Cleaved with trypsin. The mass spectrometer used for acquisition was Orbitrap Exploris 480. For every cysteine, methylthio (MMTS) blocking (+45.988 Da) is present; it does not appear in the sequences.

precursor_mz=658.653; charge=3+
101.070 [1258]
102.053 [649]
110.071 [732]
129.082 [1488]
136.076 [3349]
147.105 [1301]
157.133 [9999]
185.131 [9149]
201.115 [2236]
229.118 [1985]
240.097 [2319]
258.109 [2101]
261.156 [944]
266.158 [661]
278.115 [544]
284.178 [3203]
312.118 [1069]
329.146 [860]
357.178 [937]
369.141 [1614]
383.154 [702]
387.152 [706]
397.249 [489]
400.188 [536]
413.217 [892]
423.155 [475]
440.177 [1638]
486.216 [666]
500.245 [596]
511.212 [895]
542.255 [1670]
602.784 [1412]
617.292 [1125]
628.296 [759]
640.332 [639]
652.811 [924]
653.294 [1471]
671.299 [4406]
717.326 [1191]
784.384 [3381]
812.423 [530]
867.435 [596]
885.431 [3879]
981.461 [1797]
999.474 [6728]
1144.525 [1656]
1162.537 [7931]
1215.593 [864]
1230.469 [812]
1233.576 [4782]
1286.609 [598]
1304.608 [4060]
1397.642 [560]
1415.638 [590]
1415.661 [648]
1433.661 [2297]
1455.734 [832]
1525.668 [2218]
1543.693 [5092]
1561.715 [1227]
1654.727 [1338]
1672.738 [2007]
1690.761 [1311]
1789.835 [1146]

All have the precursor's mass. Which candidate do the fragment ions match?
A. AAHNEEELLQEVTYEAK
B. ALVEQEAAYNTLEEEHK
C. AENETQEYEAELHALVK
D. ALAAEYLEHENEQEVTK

Option B: ALVEQEAAYNTLEEEHK.

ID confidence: very strong, 99%
Fragment ions:
- 101.070: Imm-Q
- 110.071: Imm-H
- 136.076: Imm-Y
- 157.133: a2
- 185.131: b2
- 229.118: internal-VE
- 240.097: internal-EQ-H2O
- 258.109: internal-EQ
- 278.115: internal-YN
- 329.146: internal-QEA
- 357.178: internal-VEQ
- 369.141: internal-EQE-H2O
- 387.152: internal-EQE
- 413.217: y3
- 486.216: internal-VEQE
- 500.245: y8++
- 542.255: y4
- 617.292: y10++
- 652.811: y11++
- 653.294: y5-H2O
- 671.299: y5
- 717.326: y12++
- 784.384: y6
- 812.423: b8
- 867.435: y7-H2O
- 885.431: y7
- 981.461: y8-H2O
- 999.474: y8
- 1144.525: y9-H2O
- 1162.537: y9
- 1233.576: y10
- 1286.609: b12-NH3
- 1304.608: y11
- 1415.638: y12-H2O
- 1415.661: b13-NH3
- 1433.661: y12
- 1543.693: y13-H2O
- 1561.715: b14
- 1672.738: b15-H2O
- 1690.761: b15
- 1789.835: y15